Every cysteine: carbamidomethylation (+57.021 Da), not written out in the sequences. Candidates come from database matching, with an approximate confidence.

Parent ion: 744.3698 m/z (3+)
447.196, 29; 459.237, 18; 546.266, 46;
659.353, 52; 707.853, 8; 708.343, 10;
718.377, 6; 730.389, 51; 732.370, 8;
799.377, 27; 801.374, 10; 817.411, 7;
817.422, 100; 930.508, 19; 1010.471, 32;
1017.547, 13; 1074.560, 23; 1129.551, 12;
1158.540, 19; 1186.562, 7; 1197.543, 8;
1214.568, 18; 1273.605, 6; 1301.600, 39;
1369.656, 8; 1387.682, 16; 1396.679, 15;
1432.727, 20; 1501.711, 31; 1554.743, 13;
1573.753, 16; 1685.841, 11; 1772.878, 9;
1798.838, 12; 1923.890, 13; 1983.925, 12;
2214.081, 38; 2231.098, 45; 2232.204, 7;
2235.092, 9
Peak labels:
447.20 y3
546.27 y4
659.35 y5
730.39 y6
817.42 y7
930.51 y8
1017.55 y9
1074.56 y10
1432.73 y13
1772.88 y16
459.24 b4
799.38 b7
1010.47 b9
1214.57 b11
1301.60 b12
707.85 b13(2+)
1501.71 b14
1685.84 b16
1197.54 b11-17
1396.68 b13-18
1554.74 b15-18
1273.61 a12
2231.10 parent
Putative IDs:
#1 LKGCPNEPNFGSLSALVYQH [confident, 99%]
Modifications: only the fixed ones
Calculated monoisotopic mass: 2230.0841 Da
Error: +1.6 ppm
Bond coverage: 11 of 19
Neutral mass: 2230.088 Da
Termini: one end was not made by the enzyme
Order taken from the database: L1-C4, P5-E7, P8-N9, Y18-H20

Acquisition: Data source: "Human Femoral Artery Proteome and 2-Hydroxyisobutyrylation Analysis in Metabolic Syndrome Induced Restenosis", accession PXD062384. Sample origin: Homo sapiens. The enzyme used for digestion was trypsin. What were the spectra measured on? timsTOF Pro. Peaks come from MaxQuant's processed lists, in which most multiply charged fragments are given as 1+.